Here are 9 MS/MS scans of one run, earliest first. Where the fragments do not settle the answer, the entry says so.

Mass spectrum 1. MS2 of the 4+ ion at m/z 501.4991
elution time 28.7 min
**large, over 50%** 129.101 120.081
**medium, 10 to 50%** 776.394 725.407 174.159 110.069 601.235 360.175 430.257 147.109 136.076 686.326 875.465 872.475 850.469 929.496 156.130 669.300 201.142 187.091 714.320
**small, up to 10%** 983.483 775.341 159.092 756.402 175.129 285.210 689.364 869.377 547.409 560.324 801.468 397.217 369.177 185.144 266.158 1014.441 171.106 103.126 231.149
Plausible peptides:
- YEHGNIQDGLVSEYLHK selected as M+1 [0.90]
Chemical formula: C89H132N24O29
Peak annotations: 110.069 [Imm-H], 129.101 [y1-18], 136.076 [Imm-Y], 560.324 [y4], 601.235 [b5], 686.326 [a6], 689.364 [y5], 714.320 [b6], 776.394 [y6], 875.465 [y7], 1014.441 [b9]

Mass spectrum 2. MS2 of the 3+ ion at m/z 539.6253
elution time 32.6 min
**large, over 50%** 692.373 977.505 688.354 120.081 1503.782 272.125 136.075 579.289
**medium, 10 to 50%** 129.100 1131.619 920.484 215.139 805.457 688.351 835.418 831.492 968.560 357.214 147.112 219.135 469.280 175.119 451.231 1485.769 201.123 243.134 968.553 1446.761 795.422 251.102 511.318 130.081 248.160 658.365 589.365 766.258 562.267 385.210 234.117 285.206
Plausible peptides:
- IGSEVYHNLK(fo)SLTK [0.75]
- IGSEVYHNLKS(fo)LTK [0.10]
These differ only in where the modification sits.
Peak annotations (top candidate): 136.075 [Imm-Y], 147.112 [y1], 248.160 [y2], 357.214 [LK(fo)S internal], 831.492 [y7], 968.553 [y8], 1131.619 [y9], 1446.761 [y12], 1485.769 [y13-18], 1503.782 [y13]

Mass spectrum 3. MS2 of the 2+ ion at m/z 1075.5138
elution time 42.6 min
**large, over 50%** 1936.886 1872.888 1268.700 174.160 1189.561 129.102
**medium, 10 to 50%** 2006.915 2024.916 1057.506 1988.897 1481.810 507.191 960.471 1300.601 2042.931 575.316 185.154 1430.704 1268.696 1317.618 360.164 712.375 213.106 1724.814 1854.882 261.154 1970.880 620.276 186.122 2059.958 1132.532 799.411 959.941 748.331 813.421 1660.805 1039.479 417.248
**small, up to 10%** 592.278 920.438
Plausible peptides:
- VIPDFM(ox)LQGGDFTHGTGVGGK selected as M+1 [0.90]
Chemical formula: C95H145N25O30S
Peak annotations: 129.102 [y1-18], 261.154 [y3], 417.248 [y5], 507.191 [PDFM(ox) internal], 575.316 [y7], 620.276 [PDFM(ox)L internal], 712.375 [y8], 748.331 [PDFM(ox)LQ internal], 813.421 [y9], 920.438 [y18^2], 959.941 [y19-18^2], 960.471 [b8], 1057.506 [b10-17], 1132.532 [y12], 1189.561 [b11], 1300.601 [y14-17], 1317.618 [y14], 1430.704 [y15], 1660.805 [y17-64], 1724.814 [y17], 1872.888 [y19-64], 1936.886 [y19]

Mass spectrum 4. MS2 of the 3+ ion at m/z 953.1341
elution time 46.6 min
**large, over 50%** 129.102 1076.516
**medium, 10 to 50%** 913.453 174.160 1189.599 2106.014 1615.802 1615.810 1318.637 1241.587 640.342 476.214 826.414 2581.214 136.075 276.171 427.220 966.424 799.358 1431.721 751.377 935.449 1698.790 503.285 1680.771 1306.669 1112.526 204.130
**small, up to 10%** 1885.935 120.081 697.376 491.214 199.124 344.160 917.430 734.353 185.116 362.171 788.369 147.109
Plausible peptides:
- FKPTYNPYTEPSLEIYSWHEGLGK selected as M+1 [0.99]
Chemical formula: C135H190N30O39
Peak annotations: 120.081 [Imm-F], 129.102 [y1-18], 136.075 [Imm-Y], 276.171 [b2], 344.160 [PTY-18 internal], 362.171 [PTY internal], 427.220 [EPSL internal], 476.214 [PTYN internal], 491.214 [PYTE internal], 503.285 [y5], 640.342 [y6], 734.353 [b6-17], 751.377 [b6], 826.414 [y7], 913.453 [y8], 1076.516 [y9], 1112.526 [b9], 1189.599 [y10], 1241.587 [b10], 1318.637 [y11], 1431.721 [y12], 1615.810 [y14], 2106.014 [y18], 2581.214 [y22]

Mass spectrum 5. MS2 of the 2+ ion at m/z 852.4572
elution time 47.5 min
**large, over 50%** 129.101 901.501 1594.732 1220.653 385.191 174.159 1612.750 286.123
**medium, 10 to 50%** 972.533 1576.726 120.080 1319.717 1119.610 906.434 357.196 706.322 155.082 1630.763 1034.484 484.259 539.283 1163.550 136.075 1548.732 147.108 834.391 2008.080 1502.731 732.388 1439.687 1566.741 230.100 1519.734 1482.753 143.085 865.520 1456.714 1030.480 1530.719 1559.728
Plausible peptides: unidentified

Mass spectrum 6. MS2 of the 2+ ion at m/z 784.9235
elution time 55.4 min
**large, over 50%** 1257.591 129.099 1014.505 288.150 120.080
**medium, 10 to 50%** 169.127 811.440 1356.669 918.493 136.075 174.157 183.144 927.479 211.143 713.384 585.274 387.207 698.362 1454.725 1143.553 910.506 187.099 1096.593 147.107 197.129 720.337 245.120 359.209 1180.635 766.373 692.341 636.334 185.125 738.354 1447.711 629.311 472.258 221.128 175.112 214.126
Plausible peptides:
- DVGAKWVILGHSER selected as M+2 [0.85]
Chemical formula: C70H111N21O20
Peak annotations: 585.274 [y5], 698.362 [y6], 811.440 [y7], 910.506 [y8], 1096.593 [y9]

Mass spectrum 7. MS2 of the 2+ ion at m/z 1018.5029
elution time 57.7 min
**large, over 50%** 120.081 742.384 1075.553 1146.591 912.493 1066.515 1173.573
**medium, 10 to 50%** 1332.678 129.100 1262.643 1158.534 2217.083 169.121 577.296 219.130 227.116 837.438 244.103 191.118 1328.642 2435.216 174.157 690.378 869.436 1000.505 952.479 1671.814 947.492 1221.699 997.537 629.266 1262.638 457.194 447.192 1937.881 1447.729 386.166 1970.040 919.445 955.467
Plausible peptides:
- FVPETEWAYGLPELNNR selected as M+1 [0.90]
Chemical formula: C94H135N23O28
Peak annotations: 120.081 [Imm-F], 457.194 [PETE internal], 742.384 [y6], 912.493 [y8], 1075.553 [y9], 1146.591 [y10], 1332.678 [y11]

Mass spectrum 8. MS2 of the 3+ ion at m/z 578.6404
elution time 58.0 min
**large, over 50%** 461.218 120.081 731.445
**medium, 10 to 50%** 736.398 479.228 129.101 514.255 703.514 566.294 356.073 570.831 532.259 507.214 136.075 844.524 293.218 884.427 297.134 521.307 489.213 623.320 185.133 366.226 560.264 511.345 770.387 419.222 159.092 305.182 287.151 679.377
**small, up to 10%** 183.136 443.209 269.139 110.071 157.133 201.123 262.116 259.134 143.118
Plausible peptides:
- KSPYFFNLGLFNTGK selected as M+1 [0.99]
Chemical formula: C84H121N19O21
Peak annotations: 120.081 [Imm-F], 129.101 [y1-18], 136.075 [Imm-Y], 305.182 [y3], 419.222 [y4], 566.294 [y5], 623.320 [b5], 679.377 [y6], 736.398 [y7], 770.387 [b6], 884.427 [b7]

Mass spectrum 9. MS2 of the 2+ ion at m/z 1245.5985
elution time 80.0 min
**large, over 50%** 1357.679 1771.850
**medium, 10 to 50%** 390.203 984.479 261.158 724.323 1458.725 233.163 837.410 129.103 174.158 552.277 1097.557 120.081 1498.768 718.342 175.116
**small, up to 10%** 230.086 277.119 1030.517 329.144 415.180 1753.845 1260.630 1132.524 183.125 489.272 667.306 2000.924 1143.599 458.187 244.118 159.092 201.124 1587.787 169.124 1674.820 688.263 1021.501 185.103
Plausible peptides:
- LFEVGGDPSETPYLFLGDYVDR selected as M+1 [0.99]
Chemical formula: C115H165N25O37
Peak annotations: 120.081 [Imm-F], 175.116 [y1], 233.163 [a2], 261.158 [b2], 277.119 [FE internal], 329.144 [VGGD internal], 390.203 [b3], 415.180 [PSET internal], 489.272 [b4], 552.277 [y4], 667.306 [y5], 718.342 [b7], 724.323 [y6], 837.410 [y7], 984.479 [y8], 1097.557 [y9], 1132.524 [b11], 1260.630 [y10], 1357.679 [y11], 1458.725 [y12], 1587.787 [y13], 1674.820 [y14], 1753.845 [y15-18], 1771.850 [y15], 2000.924 [y18]

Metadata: Proteins were subjected to digestion with trypsin.